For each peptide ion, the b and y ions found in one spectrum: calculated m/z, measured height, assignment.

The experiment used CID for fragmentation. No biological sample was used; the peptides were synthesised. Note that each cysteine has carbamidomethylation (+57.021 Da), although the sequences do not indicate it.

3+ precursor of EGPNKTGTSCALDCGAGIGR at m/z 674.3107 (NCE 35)
201.627[10][y4^2+]  232.140[430][y2]  284.124[50][b3]  314.158[40][b6^2+]  342.669[30][b7^2+]
345.224[200][y3]  345.671[60][y7^2+]  393.193[110][b8^2+]  398.167[30][b4]  402.246[639][y4]
403.185[180][y8^2+]  436.709[30][b9^2+]  459.727[320][y9^2+]  473.283[220][y5]  495.245[100][y10^2+]
516.724[120][b10^2+]  526.262[130][b5]  530.305[669][y6]  552.243[240][b11^2+]  575.261[190][y11^2+]
608.785[340][b12^2+]  618.777[370][y12^2+]  627.310[380][b6]  666.298[500][b13^2+]  684.331[80][b7]
690.335[629][y7]  697.811[170][y14^2+]  746.314[150][b14^2+]  748.335[210][y15^2+]  774.825[170][b15^2+]
785.379[200][b8]  805.362[999][y8]  810.343[330][b16^2+]  812.383[80][y16^2+]  838.854[220][b17^2+]
869.404[210][y17^2+]  872.411[100][b9]  895.396[919][b18^2+]  917.930[210][y18^2+]  918.446[370][y9]
923.907[160][b19^2+]  946.441[40][y19^2+]  989.483[140][y10]  1032.442[60][b10]  1103.479[80][b11]
1149.514[70][y11]  1216.563[40][b12]  1236.546[30][y12]  1331.590[30][b13]

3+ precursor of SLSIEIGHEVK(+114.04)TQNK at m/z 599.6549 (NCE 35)
201.123[40][b2]  288.155[10][b3]  389.214[10][y3]  490.262[40][y4]  530.282[10][b5]
533.282[60][b10^2+]  549.289[20][y8^2+]  577.799[90][y9^2+]  634.341[80][y10^2+]  654.351[20][b11^2+]
698.863[130][y11^2+]  732.400[20][y5]  755.405[160][y12^2+]  798.921[999][y13^2+]

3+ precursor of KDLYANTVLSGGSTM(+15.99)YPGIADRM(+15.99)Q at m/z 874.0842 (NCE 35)
357.213[10][b3]  403.695[10][y7^2+]  450.213[60][y3]  452.221[290][y8^2+]  453.240[30][b8^2+]
520.277[40][b4]  533.753[90][y9^2+]  565.240[180][y4]  591.314[40][b5]  607.271[30][y10^2+]
610.320[20][b12^2+]  636.277[420][y5]  653.836[10][b13^2+]  657.794[40][y11^2+]  701.310[50][y12^2+]
704.359[20][b14^2+]  705.357[30][b6]  729.821[40][y13^2+]  749.361[110][y6]  758.332[160][y14^2+]
777.877[100][b15^2+]  801.848[310][y15^2+]  806.383[140][y7]  858.390[270][y16^2+]  859.409[320][b16^2+]
903.435[999][y8]  905.473[290][b8]  907.924[60][y17^2+]  936.446[50][b18^2+]  958.448[40][y18^2+]
992.988[220][b19^2+]  1015.470[60][y19^2+]  1018.557[190][b9]  1028.506[160][b20^2+]  1050.988[50][y20^2+]
1066.499[250][y9]  1086.020[80][b21^2+]  1105.589[90][b10]  1132.520[60][y21^2+]  1162.610[40][b11]
1164.070[70][b22^2+]  1189.062[120][y22^2+]  1213.534[80][y10]  1219.632[70][b12]  1237.588[450][b23^2+]
1246.575[40][y23^2+]  1306.664[30][b13]  1314.582[30][y11]  1407.711[20][b14]  1554.747[40][b15]
1717.810[70][b16]

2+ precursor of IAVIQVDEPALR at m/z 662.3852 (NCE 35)
284.197[260][b3]  288.203[20][y2]  359.240[20][y3]  397.281[160][b4]  456.293[649][y4]
464.248[90][y8^2+]  520.790[190][y9^2+]  525.340[230][b5]  570.325[290][y10^2+]  585.336[340][y5]
605.843[80][y11^2+]  624.408[380][b6]  700.362[969][y6]  739.435[160][b7]  799.431[899][y7]
868.477[300][b8]  927.489[999][y8]  965.530[20][b9]  1036.567[30][b10]  1040.573[390][y9]
1139.642[80][y10]  1149.651[100][b11]

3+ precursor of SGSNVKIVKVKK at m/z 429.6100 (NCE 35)
145.061[80][b2]  147.113[50][y1]  232.093[30][b3]  251.689[20][y4^2+]  275.208[10][y2]
301.223[30][y5^2+]  357.765[40][y6^2+]  374.276[70][y3]  393.229[60][b8^2+]  421.813[30][y7^2+]
445.204[40][b5]  457.277[20][b9^2+]  471.347[70][y8^2+]  502.371[120][y4]  506.811[40][b10^2+]
528.369[190][y9^2+]  570.859[799][b11^2+]  571.885[999][y10^2+]  573.299[100][b6]  600.395[370][y11^2+]
601.440[90][y5]  686.383[60][b7]  714.524[30][y6]  785.452[40][b8]  1012.615[20][b10]